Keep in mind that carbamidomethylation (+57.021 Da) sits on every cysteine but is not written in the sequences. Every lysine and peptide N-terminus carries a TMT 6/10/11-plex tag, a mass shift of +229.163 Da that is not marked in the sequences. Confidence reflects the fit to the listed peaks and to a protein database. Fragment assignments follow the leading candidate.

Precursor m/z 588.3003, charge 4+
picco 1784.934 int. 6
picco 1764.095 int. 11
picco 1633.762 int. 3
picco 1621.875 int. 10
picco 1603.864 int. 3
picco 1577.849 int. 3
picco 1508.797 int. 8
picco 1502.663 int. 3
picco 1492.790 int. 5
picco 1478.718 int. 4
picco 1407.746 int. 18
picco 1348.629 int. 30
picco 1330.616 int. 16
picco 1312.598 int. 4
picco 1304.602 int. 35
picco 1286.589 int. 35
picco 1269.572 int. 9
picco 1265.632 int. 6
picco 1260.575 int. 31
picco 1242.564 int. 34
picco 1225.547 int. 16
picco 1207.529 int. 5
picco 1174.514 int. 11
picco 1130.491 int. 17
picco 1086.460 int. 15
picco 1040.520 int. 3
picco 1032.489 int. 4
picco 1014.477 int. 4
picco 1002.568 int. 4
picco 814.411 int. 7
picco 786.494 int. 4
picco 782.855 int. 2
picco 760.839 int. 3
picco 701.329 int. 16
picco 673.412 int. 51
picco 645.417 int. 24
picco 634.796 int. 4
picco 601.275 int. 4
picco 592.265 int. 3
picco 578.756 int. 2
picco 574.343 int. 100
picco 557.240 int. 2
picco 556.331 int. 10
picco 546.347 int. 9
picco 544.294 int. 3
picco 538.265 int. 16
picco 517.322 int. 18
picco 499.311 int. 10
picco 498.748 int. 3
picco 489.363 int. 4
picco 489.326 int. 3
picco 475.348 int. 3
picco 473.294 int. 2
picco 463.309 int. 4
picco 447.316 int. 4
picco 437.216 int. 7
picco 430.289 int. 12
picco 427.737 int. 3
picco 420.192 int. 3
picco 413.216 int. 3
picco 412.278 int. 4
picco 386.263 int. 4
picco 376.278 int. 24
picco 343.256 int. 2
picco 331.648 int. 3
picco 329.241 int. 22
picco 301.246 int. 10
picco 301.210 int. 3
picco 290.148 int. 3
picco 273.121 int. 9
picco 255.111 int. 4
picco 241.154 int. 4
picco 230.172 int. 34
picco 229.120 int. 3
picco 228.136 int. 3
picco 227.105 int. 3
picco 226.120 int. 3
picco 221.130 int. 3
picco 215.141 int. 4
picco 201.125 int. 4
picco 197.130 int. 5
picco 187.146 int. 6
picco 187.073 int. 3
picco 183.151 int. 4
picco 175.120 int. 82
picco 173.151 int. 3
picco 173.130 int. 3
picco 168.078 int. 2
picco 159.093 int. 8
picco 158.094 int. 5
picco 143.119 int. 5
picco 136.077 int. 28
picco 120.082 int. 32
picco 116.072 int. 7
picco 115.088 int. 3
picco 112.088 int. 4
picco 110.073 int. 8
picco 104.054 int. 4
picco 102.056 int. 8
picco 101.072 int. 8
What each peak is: 574.343 (b(4)); 175.120 (y(1)); 673.412 (b(5)); 230.172 (cleaved tag); 120.082 (imm. F); 136.077 (imm. Y); 645.417 (a(5)); 329.241 (b(1)); 517.322 (b(3)); 538.265 (y(4)); 701.329 (y(5)); 430.289 (b(2)); 301.246 (a(1)); 556.331 (b(4)-H2O); 499.311 (b(3)-H2O); 546.347 (a(4)); 273.121 (y(2)-NH3); 101.072 (imm. Q); 437.216 (y(3)); 814.411 (y(6)); 1265.632 (b(10)); 187.146 (int(LT-CO)); 158.094 (y(1)-NH3); 197.130 (int(LT-H2O)); 786.494 (b(6)); 112.088 (imm. R-NH3); 215.141 (int(LT)); 412.278 (b(2)-H2O); 1040.520 (b(8)); 489.326 (a(3)); 226.120 (int(PQ)); 290.148 (y(2)); 420.192 (y(3)-NH3); 782.855 (y(13)^2)
Peptide candidates:
#1 VTSGVLTDPQGLTLYTFDR plus a calcium ion in place of two protons (+37.947 Da), site not determined (good)
Neutral mass: 2349.172 Da

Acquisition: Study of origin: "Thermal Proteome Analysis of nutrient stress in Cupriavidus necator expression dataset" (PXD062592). The sample was obtained from Cupriavidus necator H16. The sample: strain: H16; material: cells. Enzymatic digestion was performed using trypsin. The instrument used was Q Exactive. Where isotope peaks gave a fragment's charge, it was converted to its singly charged m/z.